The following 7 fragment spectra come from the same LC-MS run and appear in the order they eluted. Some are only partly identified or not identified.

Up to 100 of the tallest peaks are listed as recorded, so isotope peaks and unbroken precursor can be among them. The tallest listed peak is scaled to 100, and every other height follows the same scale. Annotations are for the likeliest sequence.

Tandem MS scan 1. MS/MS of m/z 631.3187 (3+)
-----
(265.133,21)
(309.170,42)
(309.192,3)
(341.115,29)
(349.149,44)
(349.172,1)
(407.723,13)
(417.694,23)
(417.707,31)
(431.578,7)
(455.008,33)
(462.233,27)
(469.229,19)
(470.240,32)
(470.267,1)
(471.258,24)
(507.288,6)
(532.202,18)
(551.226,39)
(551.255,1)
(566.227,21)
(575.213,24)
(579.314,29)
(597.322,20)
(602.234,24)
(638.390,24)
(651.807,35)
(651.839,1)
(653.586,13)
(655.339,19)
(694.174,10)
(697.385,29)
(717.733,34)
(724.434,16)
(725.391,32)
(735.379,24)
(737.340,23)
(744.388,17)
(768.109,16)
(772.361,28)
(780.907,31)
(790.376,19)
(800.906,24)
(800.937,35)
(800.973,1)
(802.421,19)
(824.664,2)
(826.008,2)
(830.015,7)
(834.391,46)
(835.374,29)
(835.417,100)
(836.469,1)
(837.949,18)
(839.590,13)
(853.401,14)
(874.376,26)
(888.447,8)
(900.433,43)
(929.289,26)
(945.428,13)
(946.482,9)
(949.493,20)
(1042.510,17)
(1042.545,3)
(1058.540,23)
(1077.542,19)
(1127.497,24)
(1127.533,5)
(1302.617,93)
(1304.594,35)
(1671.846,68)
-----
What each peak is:
mz,ion
349.149,b3
417.707,y7^2
462.233,b4
651.807,y11^2
737.340,y6
800.906,y14^2
834.391,y7
1058.540,b9
1302.617,y11
1671.846,y15
Proposed peptide: (cam)-YAGLKPEELPTC(cam)ESLK
ID confidence: 40%
Precursor neutral mass: 1890.934 Da

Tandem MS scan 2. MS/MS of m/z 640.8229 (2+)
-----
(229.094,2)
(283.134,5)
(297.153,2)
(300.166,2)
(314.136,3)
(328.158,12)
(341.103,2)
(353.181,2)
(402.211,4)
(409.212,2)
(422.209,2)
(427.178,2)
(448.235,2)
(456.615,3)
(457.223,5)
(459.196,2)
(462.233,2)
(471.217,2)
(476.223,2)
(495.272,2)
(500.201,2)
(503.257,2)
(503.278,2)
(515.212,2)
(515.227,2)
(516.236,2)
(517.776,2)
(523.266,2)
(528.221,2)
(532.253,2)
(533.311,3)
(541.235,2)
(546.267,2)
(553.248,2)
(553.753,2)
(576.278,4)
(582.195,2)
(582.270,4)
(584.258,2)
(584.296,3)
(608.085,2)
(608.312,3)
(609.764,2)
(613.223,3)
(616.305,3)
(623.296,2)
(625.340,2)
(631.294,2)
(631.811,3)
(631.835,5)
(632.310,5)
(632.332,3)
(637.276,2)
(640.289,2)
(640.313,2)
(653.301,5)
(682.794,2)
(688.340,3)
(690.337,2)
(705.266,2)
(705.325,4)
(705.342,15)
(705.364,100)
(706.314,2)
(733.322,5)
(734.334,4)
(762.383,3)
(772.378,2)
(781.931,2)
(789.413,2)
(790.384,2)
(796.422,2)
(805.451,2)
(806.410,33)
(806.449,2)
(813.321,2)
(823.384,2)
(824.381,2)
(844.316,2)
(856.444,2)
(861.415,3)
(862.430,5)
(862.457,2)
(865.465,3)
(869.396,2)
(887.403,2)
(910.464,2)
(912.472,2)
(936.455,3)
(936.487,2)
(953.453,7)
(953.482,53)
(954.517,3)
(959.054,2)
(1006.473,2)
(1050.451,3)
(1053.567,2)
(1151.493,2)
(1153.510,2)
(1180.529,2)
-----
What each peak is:
mz,ion
229.094,b3
297.153,int(PGAA)
300.166,a4
328.158,b4
353.181,y7^2
409.212,y3
457.223,b5-18
517.776,y10-18^2
576.278,b6
608.312,y6
631.811,p-18^2
632.310,p-17^2
688.340,y7-17
705.364,y7
806.410,y8
936.455,y9-17
953.482,y9
Proposed peptide: (cam)-GGGVFTPGAAFSR
ID confidence: 65%
Precursor neutral mass: 1279.631 Da

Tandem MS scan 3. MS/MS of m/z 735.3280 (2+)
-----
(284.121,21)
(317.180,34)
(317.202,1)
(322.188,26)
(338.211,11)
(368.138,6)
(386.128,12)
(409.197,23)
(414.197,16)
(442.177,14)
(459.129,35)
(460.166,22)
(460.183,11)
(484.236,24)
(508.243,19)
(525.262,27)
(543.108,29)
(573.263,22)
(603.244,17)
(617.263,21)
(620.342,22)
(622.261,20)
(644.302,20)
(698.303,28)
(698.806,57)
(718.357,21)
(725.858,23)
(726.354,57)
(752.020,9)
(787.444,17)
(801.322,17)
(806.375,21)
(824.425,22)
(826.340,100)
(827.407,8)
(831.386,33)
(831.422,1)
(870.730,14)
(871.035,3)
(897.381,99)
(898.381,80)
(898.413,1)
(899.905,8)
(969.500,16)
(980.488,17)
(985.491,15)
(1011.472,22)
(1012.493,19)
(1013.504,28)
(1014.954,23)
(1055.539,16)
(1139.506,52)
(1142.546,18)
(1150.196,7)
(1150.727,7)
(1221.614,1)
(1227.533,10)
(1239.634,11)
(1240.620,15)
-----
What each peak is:
mz,ion
322.188,y2
442.177,b3-18
460.183,b3
508.243,y4
573.263,b4
644.302,b5
826.340,y7
897.381,y8
898.381,y8+i
1139.506,y10
Proposed peptide: (cam)-WSELAGC(cam)TADFR
ID confidence: 70%
Precursor neutral mass: 1468.641 Da

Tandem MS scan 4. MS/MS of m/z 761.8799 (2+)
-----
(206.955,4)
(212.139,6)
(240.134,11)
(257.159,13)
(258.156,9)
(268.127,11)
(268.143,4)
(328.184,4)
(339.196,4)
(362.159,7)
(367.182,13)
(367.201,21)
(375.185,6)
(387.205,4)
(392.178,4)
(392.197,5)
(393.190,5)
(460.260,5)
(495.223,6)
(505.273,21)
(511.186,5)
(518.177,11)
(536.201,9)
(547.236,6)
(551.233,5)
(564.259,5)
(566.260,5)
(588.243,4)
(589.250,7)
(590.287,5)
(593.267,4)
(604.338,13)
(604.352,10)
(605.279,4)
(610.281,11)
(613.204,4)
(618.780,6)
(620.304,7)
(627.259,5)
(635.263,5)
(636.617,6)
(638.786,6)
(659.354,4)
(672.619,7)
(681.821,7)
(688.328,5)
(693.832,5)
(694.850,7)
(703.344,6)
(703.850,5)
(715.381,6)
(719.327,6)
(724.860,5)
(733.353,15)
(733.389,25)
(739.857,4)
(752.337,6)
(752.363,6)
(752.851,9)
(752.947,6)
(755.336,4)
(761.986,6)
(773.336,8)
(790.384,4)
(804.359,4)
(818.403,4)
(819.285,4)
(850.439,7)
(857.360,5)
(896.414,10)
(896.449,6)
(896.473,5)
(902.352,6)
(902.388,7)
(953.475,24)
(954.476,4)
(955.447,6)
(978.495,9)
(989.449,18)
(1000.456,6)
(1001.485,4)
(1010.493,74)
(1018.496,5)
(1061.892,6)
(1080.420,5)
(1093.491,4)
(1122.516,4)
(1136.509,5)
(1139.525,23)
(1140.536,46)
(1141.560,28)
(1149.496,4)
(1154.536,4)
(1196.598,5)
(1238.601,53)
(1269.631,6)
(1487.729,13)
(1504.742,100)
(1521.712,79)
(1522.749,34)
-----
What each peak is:
mz,ion
257.159,a2
268.127,b2-17
328.184,int(VVE)
367.201,y6^2
392.178,int(YEV)
392.197,y3
505.273,y4
604.352,y5
610.281,b6-17
715.381,y6-18
733.389,y6
773.336,b7-17
790.384,b7
896.449,y7
902.388,b8-17
953.475,y8
954.476,y8+i
1000.456,b9-18
1010.493,y9
1018.496,b9
1122.516,y10-17
1139.525,y10
1238.601,y11
1522.749,p
Proposed peptide: (cam)-QVVEGGYEVLNMK
ID confidence: 60%
Precursor neutral mass: 1521.745 Da

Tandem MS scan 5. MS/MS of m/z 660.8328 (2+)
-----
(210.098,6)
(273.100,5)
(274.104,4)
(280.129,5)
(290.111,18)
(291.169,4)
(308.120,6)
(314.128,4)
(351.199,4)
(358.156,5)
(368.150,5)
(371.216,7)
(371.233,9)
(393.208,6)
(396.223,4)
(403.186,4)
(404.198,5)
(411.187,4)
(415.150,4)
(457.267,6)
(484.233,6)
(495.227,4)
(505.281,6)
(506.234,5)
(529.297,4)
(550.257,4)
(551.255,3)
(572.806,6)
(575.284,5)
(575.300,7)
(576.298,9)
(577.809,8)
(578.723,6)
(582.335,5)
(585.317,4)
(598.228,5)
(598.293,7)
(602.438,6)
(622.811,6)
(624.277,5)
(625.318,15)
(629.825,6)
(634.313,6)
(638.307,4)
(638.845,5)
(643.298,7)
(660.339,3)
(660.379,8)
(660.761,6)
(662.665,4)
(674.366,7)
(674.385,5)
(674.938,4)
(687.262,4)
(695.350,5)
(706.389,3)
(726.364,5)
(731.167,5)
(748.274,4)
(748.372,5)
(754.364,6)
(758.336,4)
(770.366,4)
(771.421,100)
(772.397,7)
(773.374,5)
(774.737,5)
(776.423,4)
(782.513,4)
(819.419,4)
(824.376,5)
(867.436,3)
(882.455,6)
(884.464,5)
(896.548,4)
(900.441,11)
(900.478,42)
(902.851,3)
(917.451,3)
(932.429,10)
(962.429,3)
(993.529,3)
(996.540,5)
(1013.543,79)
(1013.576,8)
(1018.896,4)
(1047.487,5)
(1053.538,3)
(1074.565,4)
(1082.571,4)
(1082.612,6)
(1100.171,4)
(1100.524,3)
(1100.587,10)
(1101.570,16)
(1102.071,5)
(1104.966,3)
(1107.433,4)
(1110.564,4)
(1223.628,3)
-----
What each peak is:
mz,ion
280.129,a2
290.111,b2-18
308.120,b2
358.156,int(DEL)
371.233,y3-18
393.208,a3
550.257,b4
551.255,b4+i
575.300,y5
625.318,int(PVADEL)
674.366,y6
771.421,y7
882.455,y8-18
932.429,b8
1013.543,y9
1082.571,y10-18
1100.587,y10
Proposed peptide: (cam)-YSLEPVADELK
ID confidence: 85%
Taxon: Mus musculus | Precursor neutral mass: 1319.651 Da

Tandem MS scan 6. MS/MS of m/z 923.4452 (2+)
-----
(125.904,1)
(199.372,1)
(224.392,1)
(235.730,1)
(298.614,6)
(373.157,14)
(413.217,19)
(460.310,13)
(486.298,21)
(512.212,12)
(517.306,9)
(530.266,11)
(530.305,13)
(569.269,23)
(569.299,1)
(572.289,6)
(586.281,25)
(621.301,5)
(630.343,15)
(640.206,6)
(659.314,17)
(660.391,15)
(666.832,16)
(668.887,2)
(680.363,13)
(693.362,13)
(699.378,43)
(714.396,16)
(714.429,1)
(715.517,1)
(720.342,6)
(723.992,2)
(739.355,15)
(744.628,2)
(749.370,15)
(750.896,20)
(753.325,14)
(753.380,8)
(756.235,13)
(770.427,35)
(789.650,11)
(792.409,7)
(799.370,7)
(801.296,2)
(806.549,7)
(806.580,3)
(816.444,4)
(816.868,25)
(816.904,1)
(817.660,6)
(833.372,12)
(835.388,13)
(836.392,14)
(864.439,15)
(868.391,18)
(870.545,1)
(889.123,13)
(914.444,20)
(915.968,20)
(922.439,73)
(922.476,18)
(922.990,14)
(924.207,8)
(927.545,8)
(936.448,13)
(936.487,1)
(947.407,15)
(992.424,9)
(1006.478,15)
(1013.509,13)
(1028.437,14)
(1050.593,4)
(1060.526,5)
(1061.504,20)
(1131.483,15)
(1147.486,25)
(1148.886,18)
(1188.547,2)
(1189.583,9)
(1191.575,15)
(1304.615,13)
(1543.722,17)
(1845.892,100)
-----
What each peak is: nothing assigned
Proposed peptide: unknown
Precursor neutral mass: 1844.876 Da

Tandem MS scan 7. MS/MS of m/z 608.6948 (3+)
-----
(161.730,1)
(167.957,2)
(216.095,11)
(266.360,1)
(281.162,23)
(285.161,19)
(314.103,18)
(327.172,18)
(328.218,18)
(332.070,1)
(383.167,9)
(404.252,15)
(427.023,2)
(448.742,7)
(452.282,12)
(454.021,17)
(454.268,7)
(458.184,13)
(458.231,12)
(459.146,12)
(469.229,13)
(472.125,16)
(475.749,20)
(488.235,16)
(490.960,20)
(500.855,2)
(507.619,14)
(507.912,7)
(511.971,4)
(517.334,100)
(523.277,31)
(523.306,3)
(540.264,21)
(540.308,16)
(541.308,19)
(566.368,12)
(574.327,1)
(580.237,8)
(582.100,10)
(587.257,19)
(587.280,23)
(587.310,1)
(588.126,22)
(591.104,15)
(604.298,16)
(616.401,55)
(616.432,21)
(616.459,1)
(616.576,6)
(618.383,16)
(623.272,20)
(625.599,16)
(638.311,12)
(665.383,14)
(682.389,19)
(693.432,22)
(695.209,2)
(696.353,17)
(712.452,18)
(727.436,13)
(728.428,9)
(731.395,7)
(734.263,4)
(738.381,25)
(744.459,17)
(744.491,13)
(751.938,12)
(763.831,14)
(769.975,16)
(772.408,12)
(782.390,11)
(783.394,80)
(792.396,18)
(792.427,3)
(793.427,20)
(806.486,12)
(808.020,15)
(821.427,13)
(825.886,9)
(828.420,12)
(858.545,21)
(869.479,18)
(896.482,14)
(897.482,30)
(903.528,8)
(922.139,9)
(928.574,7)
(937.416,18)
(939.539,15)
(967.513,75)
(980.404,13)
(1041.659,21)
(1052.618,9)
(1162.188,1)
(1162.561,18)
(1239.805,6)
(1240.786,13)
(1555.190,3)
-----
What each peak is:
mz,ion
216.095,b2
404.252,y4
448.742,b8^2
475.749,b9-17^2
517.334,y5
587.280,b5
616.401,y6
727.436,y7-17
744.459,y7
783.394,b7
896.482,b8
928.574,y9
967.513,b9
1041.659,y10
Proposed peptide: SQAD(cam)KPVLAIQVLGTVK
ID confidence: 35%
Close rivals: (cam)-SQADKPVLAIQVLGTVK - 20%; SQADK(cam)PVLAIQVLGTVK - 20%
Precursor neutral mass: 1823.063 Da

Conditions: Sample: Mus musculus. Digestion protease: trypsin.